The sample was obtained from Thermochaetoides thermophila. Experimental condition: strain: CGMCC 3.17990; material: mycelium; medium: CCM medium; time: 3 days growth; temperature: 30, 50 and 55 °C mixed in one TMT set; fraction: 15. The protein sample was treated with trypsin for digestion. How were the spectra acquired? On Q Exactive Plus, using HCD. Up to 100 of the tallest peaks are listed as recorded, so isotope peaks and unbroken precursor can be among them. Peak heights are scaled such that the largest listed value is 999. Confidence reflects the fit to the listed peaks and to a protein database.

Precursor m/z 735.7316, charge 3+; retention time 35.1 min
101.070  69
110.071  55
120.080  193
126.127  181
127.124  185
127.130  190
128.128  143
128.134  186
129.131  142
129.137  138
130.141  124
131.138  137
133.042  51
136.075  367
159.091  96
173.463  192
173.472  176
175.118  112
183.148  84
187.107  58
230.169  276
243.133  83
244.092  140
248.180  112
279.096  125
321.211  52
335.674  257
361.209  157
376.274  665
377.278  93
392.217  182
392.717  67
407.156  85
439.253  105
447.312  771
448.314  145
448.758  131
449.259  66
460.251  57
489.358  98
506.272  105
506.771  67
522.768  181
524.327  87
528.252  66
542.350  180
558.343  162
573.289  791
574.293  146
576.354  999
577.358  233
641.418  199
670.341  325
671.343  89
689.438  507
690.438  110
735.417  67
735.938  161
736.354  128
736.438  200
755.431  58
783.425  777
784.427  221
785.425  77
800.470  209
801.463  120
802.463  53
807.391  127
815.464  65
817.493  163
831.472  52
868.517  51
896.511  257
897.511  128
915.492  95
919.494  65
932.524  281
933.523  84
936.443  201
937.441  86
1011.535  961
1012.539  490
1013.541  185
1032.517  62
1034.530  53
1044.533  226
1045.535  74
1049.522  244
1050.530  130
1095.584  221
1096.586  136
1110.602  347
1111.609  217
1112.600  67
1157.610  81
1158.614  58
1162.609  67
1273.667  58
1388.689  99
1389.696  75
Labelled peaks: imm. Q (101.070) | reporter ion (126.127) | reporter ion (127.124) | reporter ion (127.130) | reporter ion (128.128) | reporter ion (128.134) | reporter ion (129.131) | reporter ion (129.137) | reporter ion (130.141) | reporter ion (131.138) | imm. Y (136.075) | intact tag (230.169) | int(LE) (243.133) | int(DQ) (244.092) | int(YD) (279.096) | b1 (361.209) | y1 (376.274) | y1 13C (377.278) | int(YDQ) (407.156) | int(DPLL) (439.253) | y2 (447.312) | y2 13C (448.314) | y3-H2O (558.343) | b3 (573.289) | b3 13C (574.293) | y3 (576.354) | y3 13C (577.358) | b4 (670.341) | b4 13C (671.343) | y4 (689.438) | y4 13C (690.438) | a5 (755.431) | b5 (783.425) | b5 13C (784.427) | b5 13C2 (785.425) | y5-NH3 (800.470) | y5 (817.493) | a6 (868.517) | b6 (896.511) | b6 13C (897.511) | y6-NH3 (915.492) | y6 (932.524) | y6 13C (933.523) | b7 (1011.535) | b7 13C (1012.539) | b7 13C2 (1013.541) | y7 (1095.584) | y7 13C (1096.586) | b8 (1110.602) | b8 13C (1111.609) | b9 (1273.667) | b10 (1388.689) | b10 13C (1389.696)
Likeliest peptide: [TMT6plex]-MPDPLLDVYDQLEAK[TMT6plex] [near certain, 99%]
PTMs: a TMT 6/10/11-plex tag on the N-terminus and a TMT 6/10/11-plex tag on K15; Monoisotopic mass: 2204.1805 Da; Cleavages seen: 13 of 14; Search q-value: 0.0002; From protein: Importin N-terminal domain-containing protein (CTHT_0048410, G0SB02); Position in protein: 643-657; Taxon: Chaetomium thermophilum; Precursor neutral mass: 2204.173 Da; Order not fixed by the main ion series: P2-D3